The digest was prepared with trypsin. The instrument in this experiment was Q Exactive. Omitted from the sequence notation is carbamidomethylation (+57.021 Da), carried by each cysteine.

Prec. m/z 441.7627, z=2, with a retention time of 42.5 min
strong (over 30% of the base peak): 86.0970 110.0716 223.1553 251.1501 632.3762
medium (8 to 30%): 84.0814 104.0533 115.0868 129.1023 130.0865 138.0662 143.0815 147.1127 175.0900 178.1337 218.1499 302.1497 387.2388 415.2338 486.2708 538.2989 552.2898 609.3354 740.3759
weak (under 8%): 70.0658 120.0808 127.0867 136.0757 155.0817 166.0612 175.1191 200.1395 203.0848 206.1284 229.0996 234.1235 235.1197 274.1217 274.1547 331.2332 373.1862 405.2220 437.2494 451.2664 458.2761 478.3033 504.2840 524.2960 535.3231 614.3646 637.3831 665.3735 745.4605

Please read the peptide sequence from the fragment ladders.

Charge 2+ and m/z 441.7627 put the neutral mass of the precursor at 881.511 Da.

y series read C-terminus first; origin at water plus a proton (19.018):
y1 147.1127: +128.0949 = K
y2 218.1499: +71.0372 = A
y3 331.2332: +113.0833 = L/I
y4 478.3033: +147.0701 = F
y5 535.3231: +57.0198 = G
y6 632.3762: +97.0531 = P
y7 745.4605: +113.0843 = L/I
Remainder from the last y ion to MH+: 137.06 = H

Reading the b ions from the N-terminus, with a proton (1.007) as the start:
b2 251.1501: +250.1428 = possibly H + L/I (order not shown)
b4 405.2220: +154.0719 = possibly G + P (order not shown)
b5 552.2898: +147.0678 = F
b6 665.3735: +113.0837 = L/I
The last b ion falls 199.13 short of MH+ minus water, which corresponds to possibly A + K (order not shown)

HLPGFIAK is the matched peptide, and its calculated mass is 881.512 Da. The ladders do not distinguish L from I.

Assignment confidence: 99%
Ion assignments: y1 (147.11); y2 (218.15); y3 (331.23); y4 (478.30); y5 (535.32); y6 (632.38); y7 (745.46); b2 (251.15); b4 (405.22); b5 (552.29); b6 (665.37); y1-H2O (129.10); y1-NH3 (130.09); y2-H2O (200.14); a2 (223.16); a5 (524.30); a6 (637.38); int(PG-CO) (127.09); int(PG) (155.08); int(PGF) (302.15); int(LPGF) (415.23); int(PGFIA) (486.27); Imm-P (70.07); Imm-K-NH3 (84.08); Imm-L/I (86.10); Imm-H (110.07); Imm-F (120.08)